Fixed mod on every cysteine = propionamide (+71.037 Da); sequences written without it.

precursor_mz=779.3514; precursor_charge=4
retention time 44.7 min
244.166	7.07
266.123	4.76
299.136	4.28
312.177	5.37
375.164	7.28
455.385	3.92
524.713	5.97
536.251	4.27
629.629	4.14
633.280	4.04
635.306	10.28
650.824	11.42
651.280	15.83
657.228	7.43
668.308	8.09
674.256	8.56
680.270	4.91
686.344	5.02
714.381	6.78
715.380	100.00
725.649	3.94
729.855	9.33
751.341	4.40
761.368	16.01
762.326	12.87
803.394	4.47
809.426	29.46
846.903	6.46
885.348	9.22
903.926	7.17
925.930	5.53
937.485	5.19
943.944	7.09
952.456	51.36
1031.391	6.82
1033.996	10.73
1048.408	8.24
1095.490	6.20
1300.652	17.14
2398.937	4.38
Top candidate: MDNQGGAPNYYPNSFSAPEHQPSALEHR
Posterior probability: 0.90
Formula: C134H192N40O45S
Monoisotopic mass: 3113.3686 Da
Error: +2.5 ppm
Matched intensity: 52%
Cleavages seen: 13 of 27
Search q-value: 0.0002
Protein match: Catalase (CAT, P00432)
Position in protein: 395-422
Taxon: Bos taurus
Precursor neutral mass: 3113.376 Da
Peptide ends: one end was not made by the enzyme
Labelled peaks: 312.177 -> y2 +HR, 809.426 -> y7, 937.485 -> y8 +Q, 1300.652 -> y11 +PEH, 650.824 -> y11^2, 686.344 -> y12^2 +A, 729.855 -> y13^2 +S, 803.394 -> y14^2 +F, 846.903 -> y15^2 +S, 903.926 -> y16^2 +N, 952.456 -> y17^2 +P, 635.306 -> y17^3, 1033.996 -> y18^2 +Y, 674.256 -> b7, 885.348 -> b9 +PN, 1048.408 -> b10 +Y, 943.944 -> y17-17^2, 657.228 -> b7-17, 1031.391 -> b10-17, 266.123 -> internal HQ, 299.136 -> internal PNS, 375.164 -> internal PNY

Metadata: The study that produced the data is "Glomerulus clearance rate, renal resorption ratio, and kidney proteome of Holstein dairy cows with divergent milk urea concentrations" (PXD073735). Sample source (organism): Bos taurus. Sample details: strain: German Holstein; material: kidney cortex and medulla; medium: total mixed ration, 15% crude protein. The peptides come from proteins digested with trypsin. MS instrument: Q Exactive HF.